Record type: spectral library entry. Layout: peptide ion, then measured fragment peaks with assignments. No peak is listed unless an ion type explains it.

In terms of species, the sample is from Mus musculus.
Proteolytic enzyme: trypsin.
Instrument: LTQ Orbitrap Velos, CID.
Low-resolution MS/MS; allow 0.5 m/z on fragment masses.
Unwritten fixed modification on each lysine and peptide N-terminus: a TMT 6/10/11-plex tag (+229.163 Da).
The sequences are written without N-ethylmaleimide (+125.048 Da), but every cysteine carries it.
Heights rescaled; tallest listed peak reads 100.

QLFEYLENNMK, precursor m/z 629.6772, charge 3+
-----
- 376.3;100 y1
- 618.5;93 b3
- 512.6;54 b6^2+
- 747.6;46 b4 or b10-H2O^2+
- 756.4;45 b10^2+
- 910.4;38 b5
- 507.3;35 y2
- 690.8;33 b9^2+
- 577.1;33 b7^2+
- 621.4;29 y3
- 735.5;24 y4
- 377.3;23 y1 isotope
- 1023.5;20 b6
- 600.5;18 b3-H2O
- 718.4;16 y4-NH3
-----
Match confidence: high

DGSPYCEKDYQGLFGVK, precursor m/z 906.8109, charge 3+
-----
- 790.1;100 b9^2+
- 1187.9;43 y16^2+
- 1115.8;34 y14^2+
- 935.7;29 b11^2+
- 1094.3;28 b14^2+
- 1140.6;27 y8
- 1021.0;27 b13^2+
- 964.3;24 b12^2+
- 849.6;19 y6
- 1172.3;18 b16^2+
- 532.3;17 y3
- 1122.8;17 b15^2+
- 679.4;16 y4
- 807.2;16 y10^2+
- 871.5;14 b10^2+ or y11^2+
- 850.6;12 y6 isotope
- 376.3;11 y1
- 732.6;10 b8^2+
- 985.7;10 y12^2+
- 1106.5;10 b7
- 345.3;9 b1
- 1159.2;8 y15^2+
- 1107.5;8 b7 isotope
- 533.3;7 y3 isotope
- 680.5;6 y4 isotope
- 977.6;5 y7
-----
Match confidence: high

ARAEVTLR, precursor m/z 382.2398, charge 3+
-----
- 485.9;100 b7^2+
- 429.2;73 b6^2+ or a2
- 329.2;65 b4^2+
- 488.3;64 y4
- 389.3;44 y3
- 175.2;41 y1
- 229.2;28 b2^2+
- 511.3;27 b3-NH3
- 420.2;25 b6-H2O^2+
- 376.2;23 precursor-H2O^3+
- 158.1;16 y1-NH3
- 288.2;14 y2
- 440.2;13 b2-NH3
- 688.4;11 y6
- 617.3;10 y5
- 857.4;9 b6
- 301.2;8 b1
- 371.2;7 y3-H2O
- 489.3;7 y4 isotope
-----
Match confidence: high